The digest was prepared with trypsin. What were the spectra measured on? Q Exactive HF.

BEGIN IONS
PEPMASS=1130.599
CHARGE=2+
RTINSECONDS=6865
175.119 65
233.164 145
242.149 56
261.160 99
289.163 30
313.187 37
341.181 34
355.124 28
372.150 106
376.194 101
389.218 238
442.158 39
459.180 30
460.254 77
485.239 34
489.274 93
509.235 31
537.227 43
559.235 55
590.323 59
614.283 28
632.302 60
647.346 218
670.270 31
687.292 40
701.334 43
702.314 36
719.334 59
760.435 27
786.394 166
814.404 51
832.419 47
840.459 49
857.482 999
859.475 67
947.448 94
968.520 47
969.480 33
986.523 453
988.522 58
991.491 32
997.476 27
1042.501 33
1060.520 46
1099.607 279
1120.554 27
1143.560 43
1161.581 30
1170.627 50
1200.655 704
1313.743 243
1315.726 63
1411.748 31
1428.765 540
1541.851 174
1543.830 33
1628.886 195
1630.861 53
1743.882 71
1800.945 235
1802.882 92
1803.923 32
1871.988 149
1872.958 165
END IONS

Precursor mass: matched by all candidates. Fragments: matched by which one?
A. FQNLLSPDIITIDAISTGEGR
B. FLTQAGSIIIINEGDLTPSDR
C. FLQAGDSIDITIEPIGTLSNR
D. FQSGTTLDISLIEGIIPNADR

Answer: C
Count the b and y ions that match: 2 for A, 2 for B, 26 for C and 1 for D.

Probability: 99%
Peaks accounted for: 857.482 -> y8 | 1200.655 -> y11 | 1428.765 -> y13 | 986.523 -> y9 | 1099.607 -> y10 | 1313.743 -> y12 | 389.218 -> b3 | 1800.945 -> y17 | 647.346 -> y6 | 1628.886 -> y15 | 1541.851 -> y14 | 1871.988 -> y18 | 233.164 -> a2 | 372.150 -> internal-QAGD | 376.194 -> y3 | 261.160 -> b2 | 947.448 -> b9 | 489.274 -> y4 | 460.254 -> b4 | 175.119 -> y1 | 632.302 -> b6 | 590.323 -> y5 | 719.334 -> b7 | 242.149 -> internal-LQ | 814.404 -> b8-H2O | 840.459 -> y8-NH3 | 968.520 -> y9-H2O | 832.419 -> b8 | 1060.520 -> b10 | 1143.560 -> b11-H2O | 313.187 -> internal-LQA | 702.314 -> b7-NH3 | 1411.748 -> y13-NH3 | 289.163 -> y2 | 1161.581 -> b11 | 760.435 -> y7